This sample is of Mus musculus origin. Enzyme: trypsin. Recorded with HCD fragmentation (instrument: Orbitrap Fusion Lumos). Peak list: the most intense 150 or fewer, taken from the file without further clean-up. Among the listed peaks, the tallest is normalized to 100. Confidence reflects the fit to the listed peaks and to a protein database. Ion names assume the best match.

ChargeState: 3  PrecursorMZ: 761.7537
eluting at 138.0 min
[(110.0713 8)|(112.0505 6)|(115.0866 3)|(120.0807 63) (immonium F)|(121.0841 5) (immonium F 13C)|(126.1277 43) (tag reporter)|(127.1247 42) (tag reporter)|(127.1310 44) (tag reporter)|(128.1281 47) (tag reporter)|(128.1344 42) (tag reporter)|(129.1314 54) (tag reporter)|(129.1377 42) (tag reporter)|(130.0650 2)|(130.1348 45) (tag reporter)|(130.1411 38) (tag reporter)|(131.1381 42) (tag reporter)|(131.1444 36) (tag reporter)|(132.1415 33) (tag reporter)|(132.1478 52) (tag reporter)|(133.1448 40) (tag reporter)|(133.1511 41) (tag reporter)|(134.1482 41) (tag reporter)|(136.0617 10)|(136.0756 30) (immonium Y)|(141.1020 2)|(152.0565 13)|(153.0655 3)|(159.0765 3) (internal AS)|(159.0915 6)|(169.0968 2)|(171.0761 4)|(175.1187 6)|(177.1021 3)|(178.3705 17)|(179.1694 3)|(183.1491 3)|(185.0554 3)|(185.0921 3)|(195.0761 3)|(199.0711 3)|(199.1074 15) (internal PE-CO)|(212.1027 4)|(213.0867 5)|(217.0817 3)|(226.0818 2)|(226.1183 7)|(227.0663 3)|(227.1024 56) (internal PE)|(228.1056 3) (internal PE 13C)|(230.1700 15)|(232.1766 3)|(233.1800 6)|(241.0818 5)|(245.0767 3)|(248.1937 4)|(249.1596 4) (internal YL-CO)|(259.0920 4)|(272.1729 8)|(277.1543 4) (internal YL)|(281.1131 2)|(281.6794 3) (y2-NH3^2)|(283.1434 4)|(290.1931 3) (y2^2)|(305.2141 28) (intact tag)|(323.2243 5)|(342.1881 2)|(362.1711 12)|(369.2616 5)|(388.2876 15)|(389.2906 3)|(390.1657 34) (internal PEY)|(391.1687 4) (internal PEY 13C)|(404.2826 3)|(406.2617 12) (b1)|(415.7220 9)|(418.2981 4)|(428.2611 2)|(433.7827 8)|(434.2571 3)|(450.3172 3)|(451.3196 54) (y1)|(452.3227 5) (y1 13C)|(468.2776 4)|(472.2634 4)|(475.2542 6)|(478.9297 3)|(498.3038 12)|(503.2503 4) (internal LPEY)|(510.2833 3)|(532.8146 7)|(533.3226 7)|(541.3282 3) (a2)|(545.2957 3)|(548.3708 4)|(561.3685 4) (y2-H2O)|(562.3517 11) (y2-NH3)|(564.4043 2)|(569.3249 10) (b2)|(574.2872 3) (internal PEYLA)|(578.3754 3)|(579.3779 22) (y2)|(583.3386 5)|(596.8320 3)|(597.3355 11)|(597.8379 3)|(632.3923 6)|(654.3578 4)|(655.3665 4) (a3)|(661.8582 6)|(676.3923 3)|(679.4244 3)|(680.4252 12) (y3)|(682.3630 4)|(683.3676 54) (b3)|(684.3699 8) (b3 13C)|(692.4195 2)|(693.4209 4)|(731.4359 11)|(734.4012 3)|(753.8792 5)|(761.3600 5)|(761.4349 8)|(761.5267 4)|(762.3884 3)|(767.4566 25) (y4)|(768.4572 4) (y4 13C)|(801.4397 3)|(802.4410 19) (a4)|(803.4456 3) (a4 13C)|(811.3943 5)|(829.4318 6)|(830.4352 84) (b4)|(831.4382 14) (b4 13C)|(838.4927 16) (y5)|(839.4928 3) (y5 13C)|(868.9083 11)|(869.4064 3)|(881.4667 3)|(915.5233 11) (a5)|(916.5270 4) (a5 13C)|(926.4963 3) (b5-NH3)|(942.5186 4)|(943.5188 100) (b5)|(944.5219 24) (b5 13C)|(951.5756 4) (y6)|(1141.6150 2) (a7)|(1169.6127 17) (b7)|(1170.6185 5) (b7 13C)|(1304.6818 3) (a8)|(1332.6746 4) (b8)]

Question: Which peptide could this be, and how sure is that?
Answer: (+304.21)-TYNFLPEYLASTQK(+304.21) - secure, 99%

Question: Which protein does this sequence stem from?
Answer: Leukocyte elastase inhibitor A (Serpinb1a, Q9D154), residues 97 to 110.

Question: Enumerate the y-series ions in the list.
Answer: y1, y2, y3, y4, y5 and y6.